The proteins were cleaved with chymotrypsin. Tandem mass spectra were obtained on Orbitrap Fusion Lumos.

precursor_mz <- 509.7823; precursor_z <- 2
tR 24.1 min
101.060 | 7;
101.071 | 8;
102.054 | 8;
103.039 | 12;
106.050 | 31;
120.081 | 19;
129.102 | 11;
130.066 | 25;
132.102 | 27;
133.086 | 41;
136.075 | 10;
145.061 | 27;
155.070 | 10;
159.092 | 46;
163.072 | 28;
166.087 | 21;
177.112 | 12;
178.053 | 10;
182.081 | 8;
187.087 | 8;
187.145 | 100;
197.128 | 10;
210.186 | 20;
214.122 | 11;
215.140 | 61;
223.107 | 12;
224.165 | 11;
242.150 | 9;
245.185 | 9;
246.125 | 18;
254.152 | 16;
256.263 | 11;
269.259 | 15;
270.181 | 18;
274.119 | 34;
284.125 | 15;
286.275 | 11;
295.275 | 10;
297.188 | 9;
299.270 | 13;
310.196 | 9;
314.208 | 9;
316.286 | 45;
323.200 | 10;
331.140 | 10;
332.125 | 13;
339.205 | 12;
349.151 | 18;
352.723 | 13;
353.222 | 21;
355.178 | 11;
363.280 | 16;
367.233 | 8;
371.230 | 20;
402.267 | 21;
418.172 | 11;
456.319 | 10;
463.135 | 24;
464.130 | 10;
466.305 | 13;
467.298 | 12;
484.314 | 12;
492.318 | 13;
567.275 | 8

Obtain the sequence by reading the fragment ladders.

Precursor record: m/z 509.7823 | charge 2+ | neutral mass 1017.550 Da.

y series, read from the C-terminus, starting from water plus a proton (19.018):
y1 106.050: +87.032 = S
y2 163.072: +57.022 = G
y3 349.151: +186.079 = W
Spacing between the final y ion and MH+: 669.41 = a stretch of undetermined residues

b series, N-terminal residue first, counted from a proton (1.007):
b2 215.140: +214.133 = possibly L/I + T
b3 314.208: +99.068 = V
b4 371.230: +57.022 = G
b5 484.314: +113.084 = L/I

b 484.314 plus y 349.151 differs from the neutral mass plus two protons by 186.10 = possibly S + V

Result: [214.133 Da]VGL[186.10 Da]WGS, incomplete where a mass is shown. L stands for leucine or isoleucine, which have the same mass.

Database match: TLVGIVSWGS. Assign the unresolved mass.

214.133: TL, 214.132 by calculation
186.10: VS, 186.100 by calculation
Total: 1017.549 Da calculated, 1017.550 Da from the precursor.

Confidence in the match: 99%
Annotation: 106.050 -> y1, 145.061 -> y2-H2O, 159.092 -> imm(W), 163.072 -> y2, 187.145 -> a2, 197.128 -> b2-H2O, 215.140 -> b2, 270.181 -> internal LVG, 314.208 -> b3, 331.140 -> y3-H2O, 349.151 -> y3, 353.222 -> b4-H2O, 371.230 -> b4, 418.172 -> y4-H2O, 456.319 -> a5, 466.305 -> b5-H2O, 484.314 -> b5